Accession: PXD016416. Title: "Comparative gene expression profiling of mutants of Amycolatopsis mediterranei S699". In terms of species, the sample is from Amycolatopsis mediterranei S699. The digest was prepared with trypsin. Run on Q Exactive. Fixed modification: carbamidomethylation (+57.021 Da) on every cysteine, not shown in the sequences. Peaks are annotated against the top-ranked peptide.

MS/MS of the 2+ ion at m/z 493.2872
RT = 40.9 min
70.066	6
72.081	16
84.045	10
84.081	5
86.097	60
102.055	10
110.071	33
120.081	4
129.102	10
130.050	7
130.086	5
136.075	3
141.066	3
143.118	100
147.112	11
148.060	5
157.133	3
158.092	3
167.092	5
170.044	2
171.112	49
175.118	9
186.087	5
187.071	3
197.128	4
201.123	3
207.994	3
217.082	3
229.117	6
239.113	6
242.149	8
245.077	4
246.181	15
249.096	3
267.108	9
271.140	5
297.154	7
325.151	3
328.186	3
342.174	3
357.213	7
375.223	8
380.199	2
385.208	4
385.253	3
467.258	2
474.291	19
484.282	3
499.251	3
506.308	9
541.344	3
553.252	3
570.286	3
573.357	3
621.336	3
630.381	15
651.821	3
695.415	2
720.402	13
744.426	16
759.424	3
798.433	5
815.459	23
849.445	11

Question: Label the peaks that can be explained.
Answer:
147.112	y1
246.181	y2
375.223	y3
474.291	y4
573.357	y5
630.381	y6
744.426	y7
815.459	y8
171.112	b2
242.149	b3
129.102	y1-H2O
130.086	y1-NH3
357.213	y3-H2O
798.433	y8-NH3
143.118	a2
484.282	p-H2O(2+)
158.092	internal AN-CO
186.087	internal AN
201.123	internal VE-CO
229.117	internal VE
271.140	internal NGV
328.186	internal VVE
342.174	internal ANGV
385.208	internal GVVE
72.081	imm. V
84.045	imm. E-H2O
84.081	imm. K-NH3
86.097	imm. L/I
102.055	imm. E

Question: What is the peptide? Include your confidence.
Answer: GLANGVVEVK [0.99]